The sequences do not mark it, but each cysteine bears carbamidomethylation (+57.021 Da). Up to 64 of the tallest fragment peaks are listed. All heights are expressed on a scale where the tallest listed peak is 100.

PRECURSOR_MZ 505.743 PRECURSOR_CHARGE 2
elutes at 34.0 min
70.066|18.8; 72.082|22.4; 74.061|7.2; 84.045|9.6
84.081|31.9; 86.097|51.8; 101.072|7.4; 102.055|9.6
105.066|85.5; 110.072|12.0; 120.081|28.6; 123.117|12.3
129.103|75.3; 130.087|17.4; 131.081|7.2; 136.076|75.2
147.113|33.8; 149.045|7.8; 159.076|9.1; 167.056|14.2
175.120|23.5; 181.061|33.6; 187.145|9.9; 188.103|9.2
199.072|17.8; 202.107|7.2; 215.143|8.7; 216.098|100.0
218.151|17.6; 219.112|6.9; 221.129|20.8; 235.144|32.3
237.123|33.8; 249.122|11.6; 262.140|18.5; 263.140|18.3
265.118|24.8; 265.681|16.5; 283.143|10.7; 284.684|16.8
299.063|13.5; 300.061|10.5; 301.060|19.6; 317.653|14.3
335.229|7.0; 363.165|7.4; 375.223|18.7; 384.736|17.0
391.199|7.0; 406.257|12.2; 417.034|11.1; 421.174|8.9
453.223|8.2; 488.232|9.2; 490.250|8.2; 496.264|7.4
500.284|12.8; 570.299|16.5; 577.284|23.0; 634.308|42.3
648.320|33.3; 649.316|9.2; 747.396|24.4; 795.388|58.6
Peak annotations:
* 84.045 = immonium Q-NH3
* 84.081 = immonium K-NH3
* 86.097 = immonium L/I
* 101.072 = immonium Q
* 120.081 = immonium F
* 129.103 = y1-H2O
* 130.087 = y1-NH3
* 147.113 = y1
* 188.103 = a2
* 199.072 = b2-NH3
* 216.098 = b2
* 262.140 = y2
* 363.165 = b3
* 375.223 = y3
* 421.174 = internal FASD
* 453.223 = y8-H2O^2
* 490.250 = y4
* 577.284 = y5
* 648.320 = y6
* 795.388 = y7
ID: SQFASDLDK
Conf.: 99%
Cleavages seen: 7 of 8; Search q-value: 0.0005; From protein: ATP synthase subunit alpha, chloroplastic (atpA, D1J797); Position in protein: 395-403; Observed mass: 1009.471 Da; Peptide ends: one end was not made by the enzyme; Order not shown by the fragments: S1-Q2

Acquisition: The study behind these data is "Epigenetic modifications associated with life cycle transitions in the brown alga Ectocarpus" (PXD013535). The sample was taken from Ectocarpus siliculosus. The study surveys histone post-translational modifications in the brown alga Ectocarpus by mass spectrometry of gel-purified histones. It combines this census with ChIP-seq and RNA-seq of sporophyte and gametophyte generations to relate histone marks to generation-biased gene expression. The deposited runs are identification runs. Sample conditions: strain: Ec32; material: histones from isolated nuclei; extract: acid-extracted histones, SDS-PAGE gel band, protease digest. The protease here was trypsin. Fragment spectra were generated by HCD and measured on Q Exactive HF-X.